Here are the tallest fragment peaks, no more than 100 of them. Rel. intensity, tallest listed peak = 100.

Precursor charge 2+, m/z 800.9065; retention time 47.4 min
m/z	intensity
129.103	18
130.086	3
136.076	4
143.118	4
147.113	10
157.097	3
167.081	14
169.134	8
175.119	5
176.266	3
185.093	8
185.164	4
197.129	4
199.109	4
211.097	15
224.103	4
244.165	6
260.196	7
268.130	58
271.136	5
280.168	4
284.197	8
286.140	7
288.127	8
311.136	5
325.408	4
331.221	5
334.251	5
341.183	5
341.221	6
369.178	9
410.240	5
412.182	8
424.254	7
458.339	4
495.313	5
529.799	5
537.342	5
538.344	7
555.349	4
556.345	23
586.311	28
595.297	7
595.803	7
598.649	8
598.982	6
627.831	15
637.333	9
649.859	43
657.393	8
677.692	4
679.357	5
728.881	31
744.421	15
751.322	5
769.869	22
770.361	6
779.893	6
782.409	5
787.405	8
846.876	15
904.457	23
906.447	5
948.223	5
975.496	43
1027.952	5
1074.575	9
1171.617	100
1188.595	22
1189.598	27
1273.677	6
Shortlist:
- [Carbamyl]-TPSTPVAC[Carbamidomethyl]STPAQLK (confidence 0.99)
Calculated mass: 1599.7927 Da; Precursor mass error: +3.6 ppm; Intensity explained: 56%; Cleavages seen: 10 of 14; Protein: ATPase family AAA domain-containing protein 2 (ATAD2, Q6PL18); Protein positions: 1149-1163; Precursor neutral mass: 1599.798 Da; Order taken from the database: P2-T4, P11-Q13
Fragment ions: 1171.617 = y11, 268.130 = internal-PST-H2O, 975.496 = y9, 728.881 = y14²⁺, 586.311 = y11²⁺, 904.457 = y8, 556.345 = y5, 129.103 = y1-H2O, 744.421 = y7, 627.831 = y12-H2O²⁺, 167.081 = internal-PS-H2O, 147.113 = y1, 1074.575 = y10, 657.393 = y6, 169.134 = internal-PV-CO, 185.093 = internal-PS, 412.182 = b4-H2O, 286.140 = internal-PST, 260.196 = y2, 311.136 = b3-H2O, 410.240 = internal-PAQL, 199.109 = internal-TP, 197.129 = internal-PV, 224.103 = b2-H2O, 157.097 = internal-PS-CO, 130.086 = y1-NH3

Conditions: Sample species: Homo sapiens. Conditions of this sample: strain: U2OS; treatment: hydroxyurea; time: 24 h; extract: His10-SUMO-2 conjugate purification (denaturing). Enzyme used for proteolysis: trypsin. The data were collected using HCD fragmentation.